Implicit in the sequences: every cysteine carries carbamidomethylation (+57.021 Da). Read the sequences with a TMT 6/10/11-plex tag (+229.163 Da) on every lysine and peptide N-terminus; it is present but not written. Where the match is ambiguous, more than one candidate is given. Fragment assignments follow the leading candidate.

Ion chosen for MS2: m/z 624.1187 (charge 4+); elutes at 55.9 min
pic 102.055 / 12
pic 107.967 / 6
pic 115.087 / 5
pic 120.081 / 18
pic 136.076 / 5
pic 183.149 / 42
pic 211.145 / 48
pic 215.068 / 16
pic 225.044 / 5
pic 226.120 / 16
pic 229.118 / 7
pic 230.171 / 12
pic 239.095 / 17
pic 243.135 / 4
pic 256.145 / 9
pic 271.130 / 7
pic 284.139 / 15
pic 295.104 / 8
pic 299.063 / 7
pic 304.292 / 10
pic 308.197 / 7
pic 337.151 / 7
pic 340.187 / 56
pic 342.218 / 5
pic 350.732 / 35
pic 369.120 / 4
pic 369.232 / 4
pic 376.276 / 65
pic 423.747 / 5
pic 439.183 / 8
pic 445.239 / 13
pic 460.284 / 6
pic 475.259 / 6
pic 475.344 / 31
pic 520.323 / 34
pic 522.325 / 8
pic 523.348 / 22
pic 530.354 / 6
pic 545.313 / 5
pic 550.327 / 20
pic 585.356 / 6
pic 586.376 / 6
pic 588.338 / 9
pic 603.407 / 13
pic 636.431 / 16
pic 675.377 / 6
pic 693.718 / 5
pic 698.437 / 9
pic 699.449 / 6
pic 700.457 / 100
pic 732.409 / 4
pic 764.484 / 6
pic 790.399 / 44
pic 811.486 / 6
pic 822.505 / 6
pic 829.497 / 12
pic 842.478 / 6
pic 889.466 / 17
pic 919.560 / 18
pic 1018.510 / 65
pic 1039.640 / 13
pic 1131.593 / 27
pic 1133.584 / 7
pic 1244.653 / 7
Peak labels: 376.276 (y1 +K); 475.344 (y2 +V); 603.407 (y3 +Q); 700.457 (y4 +P); 350.732 (y4^2); 829.497 (y5 +E); 1039.640 (y7 +PL); 520.323 (y7^2); 475.259 (b2 +MN); 588.338 (b3 +L); 675.377 (b4 +S); 790.399 (b5 +D); 889.466 (b6 +V); 1018.510 (b7 +E); 1131.593 (b8 +L); 586.376 (y3-NH3); 342.218 (y4-NH3^2); 811.486 (y5-H2O); 183.149 (int IP-CO); 211.145 (int IP); 226.120 (int PQ); 229.118 (int VE); 243.135 (int EL); 308.197 (int PLP); 340.187 (int PLE); 550.327 (int PLPLE); 102.055 (imm E); 230.171 (whole tag)
Candidate: MNLSDVELIPLPLEPQVK
P(correct): 99%
Lower-ranked matches: n/a
Modifications: only the fixed ones; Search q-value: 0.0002; Protein: Phosphatidylinositol 3-kinase catalytic subunit type 3 (Pik3c3, O88763); Taxon: Rattus norvegicus

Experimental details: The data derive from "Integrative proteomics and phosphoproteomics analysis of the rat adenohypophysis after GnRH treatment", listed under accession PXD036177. This one is from Rattus norvegicus. The proteins had been digested by trypsin. The spectra come from Q Exactive HF, and fragmentation was by HCD.